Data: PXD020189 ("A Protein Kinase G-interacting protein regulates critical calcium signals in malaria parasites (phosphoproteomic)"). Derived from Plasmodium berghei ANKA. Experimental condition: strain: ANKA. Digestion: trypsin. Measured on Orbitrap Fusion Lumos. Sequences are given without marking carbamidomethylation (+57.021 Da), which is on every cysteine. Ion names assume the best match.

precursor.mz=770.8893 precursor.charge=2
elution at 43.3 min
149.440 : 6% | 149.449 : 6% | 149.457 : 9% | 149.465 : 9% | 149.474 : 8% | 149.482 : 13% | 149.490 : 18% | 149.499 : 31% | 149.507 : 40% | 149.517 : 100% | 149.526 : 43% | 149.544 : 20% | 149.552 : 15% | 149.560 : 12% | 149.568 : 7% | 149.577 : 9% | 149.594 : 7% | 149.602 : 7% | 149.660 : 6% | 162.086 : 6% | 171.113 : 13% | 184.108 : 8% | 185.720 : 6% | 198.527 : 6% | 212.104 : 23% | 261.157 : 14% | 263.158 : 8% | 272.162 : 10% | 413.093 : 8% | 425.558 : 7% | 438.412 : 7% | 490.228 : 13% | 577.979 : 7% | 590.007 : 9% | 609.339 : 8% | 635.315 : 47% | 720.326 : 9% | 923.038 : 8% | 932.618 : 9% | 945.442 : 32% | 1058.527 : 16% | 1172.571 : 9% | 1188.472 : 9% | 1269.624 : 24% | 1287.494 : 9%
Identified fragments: {"y11 2+": 635.32, "y8": 945.44, "y11": 1269.62, "y9": 1058.53, "y2": 261.16, "b2": 171.11, "y4": 490.23, "b3": 272.16, "y10": 1172.57}
Top hit: GLTPNINNNINDNK, 0.99
PTMs: none
Backbone bonds with an ion: 7 of 13
Protein's organism: Plasmodium berghei
Order not shown by the fragments: G1-L2, N7-I10, N11-D12, N13-K14